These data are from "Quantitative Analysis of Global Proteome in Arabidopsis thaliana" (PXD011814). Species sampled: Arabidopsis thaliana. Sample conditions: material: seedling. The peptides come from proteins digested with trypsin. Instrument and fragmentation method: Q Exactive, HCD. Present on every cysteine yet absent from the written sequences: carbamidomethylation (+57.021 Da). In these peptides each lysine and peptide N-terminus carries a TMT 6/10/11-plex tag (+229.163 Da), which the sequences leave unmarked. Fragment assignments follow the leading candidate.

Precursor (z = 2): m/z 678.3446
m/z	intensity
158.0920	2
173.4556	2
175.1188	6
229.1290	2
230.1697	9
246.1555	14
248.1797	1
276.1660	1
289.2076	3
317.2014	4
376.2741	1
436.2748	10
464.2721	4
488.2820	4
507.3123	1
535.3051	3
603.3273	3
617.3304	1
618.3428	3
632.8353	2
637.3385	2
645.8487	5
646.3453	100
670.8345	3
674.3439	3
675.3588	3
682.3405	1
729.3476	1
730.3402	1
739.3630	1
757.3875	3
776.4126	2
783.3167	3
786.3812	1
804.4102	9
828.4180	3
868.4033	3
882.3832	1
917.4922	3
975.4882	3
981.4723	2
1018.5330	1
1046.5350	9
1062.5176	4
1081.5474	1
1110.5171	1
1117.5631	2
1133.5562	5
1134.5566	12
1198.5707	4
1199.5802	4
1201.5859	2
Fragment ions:
158.0920,y1-NH3
175.1188,y1
229.1290,y2-NH3
230.1697,whole tag
246.1555,y2
289.2076,a1
317.2014,b1
436.2748,a2
464.2721,b2
488.2820,y4
507.3123,a3
535.3051,b3
617.3304,y5
618.3428,b4-CH4SO
646.3453,parent-CH4SO++
674.3439,y6
682.3405,b4
739.3630,b5
804.4102,b6-CH4SO
828.4180,y8-CH4SO
868.4033,b6
917.4922,b7-CH4SO
975.4882,y9-CH4SO
1046.5350,b8-CH4SO
1117.5631,b9-CH4SO
Top hit: SFAM[+15.9949]GELEAR (99%)
Molecular formula: C55[13C]4H95N14[15N]O19S
Bond coverage: 8 of 9
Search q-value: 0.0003
Observed mass: 1354.675 Da
Residues whose order the peaks leave open: L7-E8